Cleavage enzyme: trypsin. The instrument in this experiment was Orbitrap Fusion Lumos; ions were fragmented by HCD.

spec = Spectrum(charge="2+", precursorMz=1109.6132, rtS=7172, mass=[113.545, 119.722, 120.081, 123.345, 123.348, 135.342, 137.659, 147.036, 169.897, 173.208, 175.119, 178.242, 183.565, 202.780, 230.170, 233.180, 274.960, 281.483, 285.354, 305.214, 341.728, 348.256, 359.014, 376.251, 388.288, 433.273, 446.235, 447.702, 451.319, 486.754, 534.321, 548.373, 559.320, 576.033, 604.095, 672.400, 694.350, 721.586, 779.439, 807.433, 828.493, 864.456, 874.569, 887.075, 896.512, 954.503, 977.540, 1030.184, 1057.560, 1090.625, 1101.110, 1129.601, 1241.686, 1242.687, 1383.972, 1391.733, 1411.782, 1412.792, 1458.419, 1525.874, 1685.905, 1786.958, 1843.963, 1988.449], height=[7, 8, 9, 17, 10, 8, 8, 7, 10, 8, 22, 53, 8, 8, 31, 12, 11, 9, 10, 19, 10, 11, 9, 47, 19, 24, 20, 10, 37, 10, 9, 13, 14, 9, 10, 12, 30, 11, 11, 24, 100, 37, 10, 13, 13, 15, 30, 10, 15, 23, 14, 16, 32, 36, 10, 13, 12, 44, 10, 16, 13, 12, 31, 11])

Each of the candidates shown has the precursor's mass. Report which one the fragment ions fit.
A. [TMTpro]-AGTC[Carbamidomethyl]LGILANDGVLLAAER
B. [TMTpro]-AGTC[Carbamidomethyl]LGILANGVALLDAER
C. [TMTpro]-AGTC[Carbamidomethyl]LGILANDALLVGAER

A, namely [TMTpro]-AGTC[Carbamidomethyl]LGILANDGVLLAAER.

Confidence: high, 99%
Assigned peaks: y1 at 175.119; intact tag at 305.214; a1 at 348.256; b1 at 376.251; b2 at 433.273; y4 at 446.235; b3 at 534.321; y5 at 559.320; y6 at 672.400; b4 at 694.350; a5 at 779.439; b5 at 807.433; y8 at 828.493; b6 at 864.456; b7 at 977.540; y10 at 1057.560; b8 at 1090.625; y12 at 1241.686; y12 isotope at 1242.687; y14 at 1411.782